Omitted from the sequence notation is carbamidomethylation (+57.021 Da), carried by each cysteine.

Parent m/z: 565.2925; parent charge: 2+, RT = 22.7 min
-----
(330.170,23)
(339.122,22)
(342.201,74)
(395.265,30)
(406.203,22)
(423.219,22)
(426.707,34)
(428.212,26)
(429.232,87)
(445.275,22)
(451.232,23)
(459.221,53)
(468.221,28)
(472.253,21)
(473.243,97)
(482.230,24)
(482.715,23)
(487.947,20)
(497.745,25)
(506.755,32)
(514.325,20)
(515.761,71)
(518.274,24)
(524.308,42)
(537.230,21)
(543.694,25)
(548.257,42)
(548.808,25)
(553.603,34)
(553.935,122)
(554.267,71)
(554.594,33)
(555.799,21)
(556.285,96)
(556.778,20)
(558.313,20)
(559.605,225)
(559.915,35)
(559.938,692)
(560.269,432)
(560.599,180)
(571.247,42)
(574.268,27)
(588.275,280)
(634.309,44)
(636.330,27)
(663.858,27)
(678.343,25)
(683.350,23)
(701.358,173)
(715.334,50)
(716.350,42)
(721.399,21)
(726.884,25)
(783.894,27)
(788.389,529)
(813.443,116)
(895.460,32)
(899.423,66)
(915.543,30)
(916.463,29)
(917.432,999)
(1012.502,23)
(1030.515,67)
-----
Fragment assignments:
ion	m/z
b3	342.201
b4	429.232
y8++	459.221
internal SLDR	472.253
y4	473.243
y9-H2O++	506.755
y9++	515.761
b5-H2O	524.308
p-H2O++	556.285
p-NH3++	556.778
y5-NH3	571.247
y5	588.275
y6-H2O	683.350
y6	701.358
y7	788.389
b7	813.443
y8-H2O	899.423
y8	917.432
y9-H2O	1012.502
y9	1030.515
Best match: VLESLDRPNS
Assignment confidence: 0.99
PTMs: none
Formula: C47H80N14O18
Mass error: -6.2 ppm
Protein: BRI3 binding protein (BRI3BP, F6QPX6)
Location: 260-269
Observed mass: 1128.570 Da
Cleavage: one end was not made by the enzyme
Order not shown by the fragments: P8-S10

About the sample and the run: The analysed material came from Bos taurus. Sample conditions: material: feces; setting: rewilded free-ranging herd, forest and coastal foraging; extract: microbial cell protein, in-gel tryptic digest. Proteins were digested with trypsin. The experiment used timsTOF Pro as its mass spectrometer.